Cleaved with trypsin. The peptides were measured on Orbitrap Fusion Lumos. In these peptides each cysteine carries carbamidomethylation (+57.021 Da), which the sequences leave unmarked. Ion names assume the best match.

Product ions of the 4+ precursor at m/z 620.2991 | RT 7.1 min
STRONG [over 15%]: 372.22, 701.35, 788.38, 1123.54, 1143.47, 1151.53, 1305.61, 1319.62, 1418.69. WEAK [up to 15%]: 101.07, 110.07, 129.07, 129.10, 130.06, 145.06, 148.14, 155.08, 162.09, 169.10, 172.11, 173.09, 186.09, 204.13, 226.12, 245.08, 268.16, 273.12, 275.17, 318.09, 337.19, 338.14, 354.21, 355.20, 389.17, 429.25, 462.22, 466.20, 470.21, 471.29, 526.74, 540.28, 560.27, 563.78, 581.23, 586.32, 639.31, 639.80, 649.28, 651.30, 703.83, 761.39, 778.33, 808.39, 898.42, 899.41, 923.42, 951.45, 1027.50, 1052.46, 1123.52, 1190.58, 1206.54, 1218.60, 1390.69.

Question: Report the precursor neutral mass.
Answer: A neutral mass of 2477.167 Da follows from (m/z − 1.00728) × 4.

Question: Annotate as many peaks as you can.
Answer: 204.13 -> y2 | 275.17 -> y3 | 372.22 -> y4 | 471.29 -> y5 | 586.32 -> y6 | 701.35 -> y7 | 788.38 -> y8 | 338.14 -> b3 | 466.20 -> b4 | 581.23 -> b5 | 808.39 -> b7 | 923.42 -> b8 | 462.22 -> b8(2+) | 1052.46 -> b9 | 526.74 -> b9(2+) | 1151.53 -> b10 | 1305.61 -> b12 | 1418.69 -> b13 | 129.10 -> y1-H2O | 354.21 -> y4-H2O | 355.20 -> y4-NH3 | 898.42 -> y9-H2O | 899.41 -> y9-NH3 | 173.09 -> a2 | 1123.54 -> a10 | 1390.69 -> a13 | 129.07 -> int. AG | 145.06 -> int. SG | 155.08 -> int. PG | 169.10 -> int. PA | 186.09 -> int. GQ | 226.12 -> int. PAG | 245.08 -> int. DE | 268.16 -> int. PGL | 273.12 -> int. SGQ | 318.09 -> int. SDD | 540.28 -> int. PGLSGQ | 101.07 -> imm(Q) | 110.07 -> imm(H)

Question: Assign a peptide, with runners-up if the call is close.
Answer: AEHQDKVDEVPGLSGQSDDVPAGK
Reliability: high
Not ruled out: none found

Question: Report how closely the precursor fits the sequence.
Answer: The computed m/z is 620.2990; the error is therefore +0.1 ppm.